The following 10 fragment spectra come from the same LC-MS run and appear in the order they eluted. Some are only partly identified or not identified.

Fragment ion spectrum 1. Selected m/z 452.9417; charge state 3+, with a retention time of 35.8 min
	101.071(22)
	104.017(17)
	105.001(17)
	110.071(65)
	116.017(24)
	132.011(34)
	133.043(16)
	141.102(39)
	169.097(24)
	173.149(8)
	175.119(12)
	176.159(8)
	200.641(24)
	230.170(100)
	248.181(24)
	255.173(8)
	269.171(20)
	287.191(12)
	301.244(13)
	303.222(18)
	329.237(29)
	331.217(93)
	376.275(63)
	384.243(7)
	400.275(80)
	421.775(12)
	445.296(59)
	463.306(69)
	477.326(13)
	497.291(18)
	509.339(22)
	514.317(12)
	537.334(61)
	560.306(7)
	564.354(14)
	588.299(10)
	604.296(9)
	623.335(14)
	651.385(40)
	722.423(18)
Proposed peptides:
#1 [+229.1629]-GLHSPTTGK[+229.1629] via the M+1 peak	probable, 90%
Theoretical neutral mass: 1354.7974 Da; Share of listed intensity explained: 37%; Stretches of unproven order: S4-G8
Fragment annotation:
110.071: immonium H
230.170: whole tag
269.171: b3(2+)
287.191: b1
376.275: y1
400.275: b2
509.339: a3
537.334: b3

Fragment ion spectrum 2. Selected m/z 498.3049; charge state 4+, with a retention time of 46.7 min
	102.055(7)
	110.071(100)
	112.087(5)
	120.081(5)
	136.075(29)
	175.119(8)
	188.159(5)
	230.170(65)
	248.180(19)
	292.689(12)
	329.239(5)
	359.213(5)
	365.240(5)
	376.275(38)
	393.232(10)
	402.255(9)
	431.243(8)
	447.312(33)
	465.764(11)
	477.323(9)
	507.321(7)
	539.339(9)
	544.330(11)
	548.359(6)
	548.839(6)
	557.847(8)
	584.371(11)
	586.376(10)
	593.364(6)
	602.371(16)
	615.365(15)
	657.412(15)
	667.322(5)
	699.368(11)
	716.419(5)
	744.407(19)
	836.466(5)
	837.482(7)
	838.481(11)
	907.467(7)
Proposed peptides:
#1 [+229.1629]-ESK[+229.1629]PLTAQQATK[+229.1629] via the M+1 peak	confident, 99%
Theoretical neutral mass: 1988.1875 Da; Share of listed intensity explained: 31%; Stretches of unproven order: S2-K3, P4-L5
Fragment annotation:
102.055: immonium E
230.170: whole tag
359.213: b1
376.275: y1
402.255: b3(2+)
477.323: y2
507.321: b5(2+)
544.330: y11(3+)
548.359: y3
548.839: b6-H2O(2+)
557.847: b6(2+)
593.364: b7(2+)

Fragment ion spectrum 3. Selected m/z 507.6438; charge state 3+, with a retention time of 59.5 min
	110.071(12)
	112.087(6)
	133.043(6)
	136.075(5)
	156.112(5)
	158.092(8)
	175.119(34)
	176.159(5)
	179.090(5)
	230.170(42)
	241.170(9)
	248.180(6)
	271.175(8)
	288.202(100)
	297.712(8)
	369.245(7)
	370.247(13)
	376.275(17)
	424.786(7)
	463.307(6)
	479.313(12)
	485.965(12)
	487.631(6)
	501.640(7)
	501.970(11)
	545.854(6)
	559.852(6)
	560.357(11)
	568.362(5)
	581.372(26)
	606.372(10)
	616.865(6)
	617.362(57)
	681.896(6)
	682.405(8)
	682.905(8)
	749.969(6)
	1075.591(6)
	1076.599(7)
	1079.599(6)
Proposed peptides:
#1 [+229.1629]-AK[+229.1629]PVLEDLR + a sodium ion in place of a proton (+21.982 Da) (site open)	possible, 40%
#2 something unlisted	possible, 60%
Fragment annotation:
112.087: immonium R-NH3
158.092: y1-NH3
175.119: y1
230.170: whole tag
271.175: y2-NH3
288.202: y2
501.640: prec-H2O(3+)
501.970: prec-NH3(3+)
559.852: b6(2+)
617.362: b7(2+)

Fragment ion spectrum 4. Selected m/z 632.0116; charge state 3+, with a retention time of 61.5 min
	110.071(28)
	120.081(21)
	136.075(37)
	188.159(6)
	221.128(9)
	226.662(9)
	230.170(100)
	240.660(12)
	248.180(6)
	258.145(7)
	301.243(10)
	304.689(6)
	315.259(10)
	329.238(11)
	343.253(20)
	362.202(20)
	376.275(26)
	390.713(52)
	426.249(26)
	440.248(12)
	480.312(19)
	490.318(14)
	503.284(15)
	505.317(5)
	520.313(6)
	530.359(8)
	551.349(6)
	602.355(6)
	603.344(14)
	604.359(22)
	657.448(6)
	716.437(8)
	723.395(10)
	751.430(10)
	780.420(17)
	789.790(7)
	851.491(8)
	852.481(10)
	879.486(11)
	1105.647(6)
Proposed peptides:
#1 [+229.1629]-LHAGN[+0.9840]GVYTFNNK[+229.1629]	confident, 99%
Theoretical neutral mass: 1893.0150 Da; Mass error: -1.1 ppm; Share of listed intensity explained: 74%; Stretches of unproven order: none
Fragment annotation:
110.071: immonium H
120.081: immonium F
136.075: immonium Y
230.170: whole tag
240.660: b2(2+)
304.689: b4(2+)
315.259: a1
343.253: b1
362.202: b5(2+)
376.275: y1
390.713: b6(2+)
440.248: b7(2+)
480.312: b2
490.318: y2
551.349: b3
604.359: y3
723.395: b5
751.430: y4
780.420: b6
851.491: a7
852.481: y5
879.486: b7

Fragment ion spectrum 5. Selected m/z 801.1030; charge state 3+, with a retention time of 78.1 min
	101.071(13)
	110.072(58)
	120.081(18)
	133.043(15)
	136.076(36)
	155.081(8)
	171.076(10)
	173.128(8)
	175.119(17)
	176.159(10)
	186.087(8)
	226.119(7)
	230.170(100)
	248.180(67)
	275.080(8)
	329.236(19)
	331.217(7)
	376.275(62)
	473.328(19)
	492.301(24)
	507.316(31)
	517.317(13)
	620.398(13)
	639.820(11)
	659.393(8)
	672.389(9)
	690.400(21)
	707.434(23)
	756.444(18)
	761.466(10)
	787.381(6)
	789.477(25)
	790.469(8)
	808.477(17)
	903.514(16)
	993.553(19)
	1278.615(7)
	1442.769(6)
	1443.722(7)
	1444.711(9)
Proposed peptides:
#1 [+229.1629]-VYP[+15.9949]TVNC[+57.0215]QSLGQTSLMK[+229.1629] via the M+1 peak	possible, 60%
#2 [+229.1629]-VYPTVNC[+57.0215]QSLGQTSLM[+15.9949]K[+229.1629] via the M+1 peak	unlikely, 10%
#3 something unlisted	unlikely, 30%
Positional isomers that this scan does not fully resolve.
Fragment annotation for the first candidate:
101.071: immonium Q
133.043: immonium C(cam)
136.076: immonium Y
230.170: whole tag
329.236: b1
376.275: y1
492.301: b2
507.316: y2
620.398: y3
690.400: y4-NH3
707.434: y4
790.469: y5-H2O
808.477: y5
993.553: y7

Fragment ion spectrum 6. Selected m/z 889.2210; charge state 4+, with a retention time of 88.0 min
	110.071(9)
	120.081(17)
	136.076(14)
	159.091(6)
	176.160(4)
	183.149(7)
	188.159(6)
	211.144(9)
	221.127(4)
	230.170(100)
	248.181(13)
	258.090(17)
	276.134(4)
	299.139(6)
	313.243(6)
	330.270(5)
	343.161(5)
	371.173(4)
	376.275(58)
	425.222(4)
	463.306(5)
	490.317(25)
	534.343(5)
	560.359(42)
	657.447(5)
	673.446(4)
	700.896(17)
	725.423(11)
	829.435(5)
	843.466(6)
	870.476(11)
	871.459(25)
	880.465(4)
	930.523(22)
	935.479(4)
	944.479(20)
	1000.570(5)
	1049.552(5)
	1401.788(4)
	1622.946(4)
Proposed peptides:
#1 [+229.1629]-SILRPSQFGGQPC[+57.0215]TEPLM[+15.9949]TFQPC[+57.0215]IPSK[+229.1629] via the M+3 peak	probable, 85%
#2 something unlisted	unlikely, 15%
Theoretical neutral mass: 3549.8188 Da; Share of listed intensity explained: 69%; Stretches of unproven order: S1-Q11, P12-C13, T14-E15, P16-L17, M18-Q21, P22-C23
Fragment annotation:
120.081: immonium F
183.149: internal PL-CO
211.144: internal PL
230.170: whole tag
258.090: internal PC[+57.0215]
276.134: internal QF
371.173: internal PC[+57.0215]I
376.275: y1
463.306: y2
560.359: y3
673.446: y4
700.896: b11(2+)
829.435: b13(2+)
871.459: b14-NH3(2+)
930.523: y6
935.479: b15-H2O(2+)
944.479: b15(2+)
1049.552: b17(2+)

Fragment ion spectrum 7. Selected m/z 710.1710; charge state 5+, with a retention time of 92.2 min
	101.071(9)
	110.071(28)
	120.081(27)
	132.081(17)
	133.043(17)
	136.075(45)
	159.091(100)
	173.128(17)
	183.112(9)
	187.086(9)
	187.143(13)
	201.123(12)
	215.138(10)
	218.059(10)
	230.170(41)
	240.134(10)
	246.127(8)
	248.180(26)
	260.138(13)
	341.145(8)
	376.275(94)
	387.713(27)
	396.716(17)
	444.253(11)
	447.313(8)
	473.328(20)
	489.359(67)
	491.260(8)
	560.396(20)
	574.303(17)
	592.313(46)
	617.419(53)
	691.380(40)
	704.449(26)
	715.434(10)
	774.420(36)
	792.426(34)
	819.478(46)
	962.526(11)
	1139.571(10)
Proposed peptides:
#1 [+229.1629]-SSSTVTLGC[+57.0215]LVSSYM[+15.9949]PEPVTVTWN[+0.9840]SGALK[+229.1629]	possible, 40%
#2 [+229.1629]-SSSTVTLGC[+57.0215]LVSSYM[+15.9949]PEPVTVTWNSGALK[+229.1629] via the M+1 peak	unlikely, 15%
#3 [+229.1629]-SSSTVTLGC[+57.0215]LVSSYMPEPVTVTW[+15.9949]N[+0.9840]SGALK[+229.1629]	unlikely, 15%
#4 [+229.1629]-SSSTVTLGC[+57.0215]LVSSYMP[+15.9949]EPVTVTWN[+0.9840]SGALK[+229.1629]	unlikely, 10%
#5 something unlisted	unlikely, 20%
Fragment annotation for the first candidate:
133.043: immonium C(cam)
136.075: immonium Y
159.091: immonium W
173.128: internal TV-CO
183.112: internal TV-H2O
187.143: internal TL-CO
201.123: internal TV
215.138: internal TL
218.059: internal GC[+57.0215]
230.170: whole tag
376.275: y1
489.359: y2
560.396: y3
574.303: b4-H2O
592.313: b4
617.419: y4
691.380: b5
704.449: y5
774.420: b6-H2O
792.426: b6
819.478: y6
962.526: b8

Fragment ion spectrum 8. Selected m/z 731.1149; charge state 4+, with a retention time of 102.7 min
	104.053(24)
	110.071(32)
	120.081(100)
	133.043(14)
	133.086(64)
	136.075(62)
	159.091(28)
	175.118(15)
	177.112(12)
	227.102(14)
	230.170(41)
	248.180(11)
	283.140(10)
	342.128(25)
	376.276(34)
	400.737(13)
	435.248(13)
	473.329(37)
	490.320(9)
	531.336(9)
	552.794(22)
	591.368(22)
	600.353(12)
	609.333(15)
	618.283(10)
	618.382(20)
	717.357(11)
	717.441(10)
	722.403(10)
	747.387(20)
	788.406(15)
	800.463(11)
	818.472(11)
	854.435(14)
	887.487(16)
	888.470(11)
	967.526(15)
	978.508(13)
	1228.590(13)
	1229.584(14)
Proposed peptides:
#1 [+229.1629]-STLSVTC[+57.0215]M[+15.9949]VTGFYPEDVAVEWQR via the M+1 peak	likely, 80%
#2 something unlisted	unlikely, 20%
Fragment annotation:
104.053: immonium M
120.081: immonium F
133.043: immonium C(cam)
136.075: immonium Y
159.091: immonium W
175.118: y1
227.102: internal PE
230.170: whole tag
342.128: internal PED
531.336: b3
600.353: b4-H2O
717.357: y5
717.441: b5
788.406: y6
800.463: b6-H2O
818.472: b6
887.487: y7
978.508: b7
1228.590: y10
1229.584: y10+i

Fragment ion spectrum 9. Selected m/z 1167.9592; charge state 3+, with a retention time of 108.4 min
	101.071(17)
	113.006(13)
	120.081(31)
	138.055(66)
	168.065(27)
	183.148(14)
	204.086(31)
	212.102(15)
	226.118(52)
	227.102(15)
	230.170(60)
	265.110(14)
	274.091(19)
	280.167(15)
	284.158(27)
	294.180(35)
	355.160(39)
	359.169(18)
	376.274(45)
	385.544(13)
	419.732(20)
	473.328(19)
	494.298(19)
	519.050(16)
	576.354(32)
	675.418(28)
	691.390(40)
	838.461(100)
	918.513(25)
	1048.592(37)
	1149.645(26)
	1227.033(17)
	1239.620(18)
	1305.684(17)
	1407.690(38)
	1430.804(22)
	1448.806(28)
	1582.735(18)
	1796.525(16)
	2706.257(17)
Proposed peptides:
#1 [+229.1629]-LFNSFPITVTVPQEVSSPNFM[+15.9949]ENVAEK[+229.1629] via the M+3 peak	possible, 40%
#2 [+229.1629]-LFNSFPITVTVP[+15.9949]QEVSSPNFMENVAEK[+229.1629] via the M+3 peak	possible, 40%
#3 something unlisted	unlikely, 20%
Positional isomers that this scan does not fully resolve.
Fragment annotation for the first candidate:
101.071: immonium Q
120.081: immonium F
230.170: whole tag
280.167: y3-NH3(2+)
355.160: internal PQE
359.169: internal PNF
376.274: y1
576.354: y3
675.418: y4
691.390: b4
838.461: b5
918.513: y6
1048.592: b7
1149.645: b8
1430.804: b11-H2O
1448.806: b11

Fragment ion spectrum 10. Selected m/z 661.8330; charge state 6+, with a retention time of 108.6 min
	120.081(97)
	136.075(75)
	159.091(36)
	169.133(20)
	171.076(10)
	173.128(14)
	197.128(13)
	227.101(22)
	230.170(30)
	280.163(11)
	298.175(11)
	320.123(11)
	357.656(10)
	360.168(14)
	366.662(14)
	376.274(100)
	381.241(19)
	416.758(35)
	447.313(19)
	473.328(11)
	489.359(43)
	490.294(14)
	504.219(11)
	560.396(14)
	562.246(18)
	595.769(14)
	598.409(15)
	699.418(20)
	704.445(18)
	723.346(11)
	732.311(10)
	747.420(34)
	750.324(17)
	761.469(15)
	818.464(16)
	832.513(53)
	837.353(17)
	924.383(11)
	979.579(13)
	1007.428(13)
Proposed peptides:
#1 [+229.1629]-C[+57.0215]GDTSSSTVTLGC[+57.0215]LVSSYMPEPVTVTWNSGALK[+229.1629] via the M+3 peak	likely, 75%
#2 [+229.1629]-C[+57.0215]GDTSSSTVTLGC[+57.0215]LVSSYMPEPVTVTWN[+0.9840]SGALK[+229.1629] via the M+2 peak	unlikely, 15%
Deamidation and a 13C precursor both add about 1 Da.
Fragment annotation for the first candidate:
136.075: immonium Y
159.091: immonium W
230.170: whole tag
280.163: internal PVT-H2O
298.175: internal PVT
376.274: y1
489.359: y2
560.396: y3
562.246: b3
704.445: y5
732.311: b5-H2O
750.324: b5
837.353: b6
924.383: b7
1007.428: b8-H2O

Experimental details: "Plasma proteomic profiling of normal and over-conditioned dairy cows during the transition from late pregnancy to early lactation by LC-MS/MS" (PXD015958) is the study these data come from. Sample: Bos taurus. Recorded for this sample: strain: Holstein; material: blood plasma. Proteins were cut into peptides with trypsin. Instrument used: Q Exactive Plus.